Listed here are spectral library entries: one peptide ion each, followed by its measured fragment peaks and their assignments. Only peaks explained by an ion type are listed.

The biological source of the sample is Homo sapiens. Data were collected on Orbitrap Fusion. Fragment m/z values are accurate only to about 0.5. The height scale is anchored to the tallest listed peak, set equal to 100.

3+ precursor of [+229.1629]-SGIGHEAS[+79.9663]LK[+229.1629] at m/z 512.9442
341.20 50 b5(2+) / 374.23 4 b2 / 376.23 28 y1 / 405.70 45 b6(2+) / 441.27 12 b7(2+)
448.18 5 y6-H3PO4(2+) / 459.25 7 a3 / 475.75 20 b8-H3PO4(2+) / 480.27 100 parent-H3PO4(3+) / 489.24 13 y2
544.23 55 b4 / 545.18 5 b4 isotope / 558.30 21 y3-H3PO4 / 559.30 3 y3-H3PO4 isotope / 629.35 44 y4-H3PO4
630.32 3 y4-H3PO4 isotope / 656.30 3 y3 / 681.26 11 b5 / 758.36 21 y5-H3PO4 / 759.26 3 y5-H3PO4 isotope
Chance of being right: 0.99